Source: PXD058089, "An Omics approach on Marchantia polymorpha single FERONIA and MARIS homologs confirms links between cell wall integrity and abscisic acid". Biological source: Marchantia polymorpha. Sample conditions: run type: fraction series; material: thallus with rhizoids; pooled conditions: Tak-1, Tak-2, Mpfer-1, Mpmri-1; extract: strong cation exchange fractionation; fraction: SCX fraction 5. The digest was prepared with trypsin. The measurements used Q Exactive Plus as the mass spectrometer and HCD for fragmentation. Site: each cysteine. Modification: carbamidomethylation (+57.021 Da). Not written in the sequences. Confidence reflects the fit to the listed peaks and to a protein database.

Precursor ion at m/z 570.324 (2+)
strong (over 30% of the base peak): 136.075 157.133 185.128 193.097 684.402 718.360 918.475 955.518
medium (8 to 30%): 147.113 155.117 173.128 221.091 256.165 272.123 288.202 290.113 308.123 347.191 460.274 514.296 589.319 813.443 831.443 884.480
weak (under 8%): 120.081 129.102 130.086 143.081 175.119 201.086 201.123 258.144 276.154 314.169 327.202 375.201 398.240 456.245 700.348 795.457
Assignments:
ion	m/z
y1	175.119
y2	288.202
y4	514.296
y6	684.402
y7	813.443
y8	884.480
y9	955.518
b2	185.128
b3	256.165
b4	327.202
b5	456.245
a2	157.133
int. AAE	272.123
int. AEL	314.169
Candidates:
1. ALAAELGPEIR [0.99]
Mods: none | Formula: C50H86N14O16 | Theoretical neutral mass: 1138.6346 Da | Share of listed intensity explained: 38% | Backbone bonds with an ion: 7 of 10 | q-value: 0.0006 | Stretches of unproven order: A1-L2, L6-G7, P8-E9
Further peaks fit a co-eluting peptide: GYSIEELAEK [z=2] - y1 147.113, b2 221.091, y2 276.154, b3 308.123, y3 347.191, y4 460.274, y5 589.319, y6 718.360, y7 831.443, y8 918.475